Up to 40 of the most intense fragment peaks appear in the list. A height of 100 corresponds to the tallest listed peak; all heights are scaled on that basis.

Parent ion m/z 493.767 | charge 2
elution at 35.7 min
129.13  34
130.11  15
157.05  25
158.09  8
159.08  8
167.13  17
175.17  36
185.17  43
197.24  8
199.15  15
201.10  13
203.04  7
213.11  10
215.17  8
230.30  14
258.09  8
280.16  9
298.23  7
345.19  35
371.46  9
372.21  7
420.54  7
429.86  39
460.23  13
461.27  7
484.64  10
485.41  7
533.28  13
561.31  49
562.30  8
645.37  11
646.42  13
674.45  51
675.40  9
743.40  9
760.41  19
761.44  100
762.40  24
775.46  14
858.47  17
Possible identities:
1) GAPSLTDAVR	99%
Formula: C41H71N13O15
Intensity explained: 61%
Source protein: Coproporphyrinogen III oxidase (hemY, I7FCD0)
Position in protein: 193-202
Observed mass: 985.519 Da
Ion assignments: 761.44 (y7) | 674.45 (y6) | 561.31 (y5) | 429.86 (y8++) | 175.17 (y1) | 345.19 (y3) | 129.13 (b2) | 157.05 (y1-H2O) | 762.40 (y7 isotope) | 858.47 (y8) | 460.23 (y4) | 484.64 (precursor-H2O++) | 675.40 (y6 isotope) | 743.40 (y7-H2O) | 562.30 (y5 isotope)

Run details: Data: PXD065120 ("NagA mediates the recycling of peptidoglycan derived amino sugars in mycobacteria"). The biological material was derived from Mycolicibacterium smegmatis. Sample details: material: whole cells; medium: Middlebrook 7H9; time: mid-exponential phase (OD600 0.8); genotype: wild type. Proteins were subjected to digestion with trypsin. Spectra from Orbitrap Fusion. The fragment scans are low resolution (about ±0.5 m/z).